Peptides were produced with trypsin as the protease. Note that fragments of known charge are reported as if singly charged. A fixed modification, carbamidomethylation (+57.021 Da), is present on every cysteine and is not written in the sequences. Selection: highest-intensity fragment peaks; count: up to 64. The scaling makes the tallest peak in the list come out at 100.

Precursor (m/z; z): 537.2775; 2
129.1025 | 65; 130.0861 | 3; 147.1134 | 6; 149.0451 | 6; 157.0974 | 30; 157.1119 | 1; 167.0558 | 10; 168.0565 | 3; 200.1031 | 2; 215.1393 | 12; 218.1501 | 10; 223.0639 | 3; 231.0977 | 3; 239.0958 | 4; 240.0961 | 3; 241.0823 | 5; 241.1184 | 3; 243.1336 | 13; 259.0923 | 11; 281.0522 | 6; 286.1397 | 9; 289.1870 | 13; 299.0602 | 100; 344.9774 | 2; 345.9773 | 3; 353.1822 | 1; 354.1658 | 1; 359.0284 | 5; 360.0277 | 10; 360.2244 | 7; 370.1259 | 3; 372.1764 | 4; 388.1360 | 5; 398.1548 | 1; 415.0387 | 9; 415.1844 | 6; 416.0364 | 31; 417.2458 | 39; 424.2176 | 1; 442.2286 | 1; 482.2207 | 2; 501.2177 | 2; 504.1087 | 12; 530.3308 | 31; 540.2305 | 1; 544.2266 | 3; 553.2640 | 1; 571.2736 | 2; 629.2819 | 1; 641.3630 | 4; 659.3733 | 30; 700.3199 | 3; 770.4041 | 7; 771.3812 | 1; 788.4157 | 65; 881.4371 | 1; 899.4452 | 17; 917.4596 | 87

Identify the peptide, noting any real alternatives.
(+43.01)-IEEELGAAAK
Probability: 85%

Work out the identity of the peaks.
129.1025 is a1, 130.0861 is y1-17, 147.1134 is y1, 157.0974 is b1, 200.1031 is int GAA, 215.1393 is int EL-28, 218.1501 is y2, 231.0977 is int EE-28, 241.0823 is int EE-18, 243.1336 is int EL, 259.0923 is int EE, 286.1397 is b2, 289.1870 is y3, 354.1658 is int EEL-18, 360.2244 is y4, 370.1259 is int EEE-18, 372.1764 is int EEL, 388.1360 is int EEE, 415.1844 is b3, 417.2458 is y5, 501.2177 is int EEEL, 530.3308 is y6, 544.2266 is b4, 641.3630 is y7-18, 659.3733 is y7, 770.4041 is y8-18, 788.4157 is y8, 899.4452 is y9-18, 917.4596 is y9

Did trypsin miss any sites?
Missed cleavages: none.

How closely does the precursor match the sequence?
The calculated m/z equals 537.2773; accordingly, the error equals +0.4 ppm.

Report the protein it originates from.
Enolase (LOC113499004, A0A7E5W4D4, Trichoplusia ni), residues 414 to 423.

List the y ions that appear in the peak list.
y1, y2, y3, y4, y5, y6, y7, y8 and y9.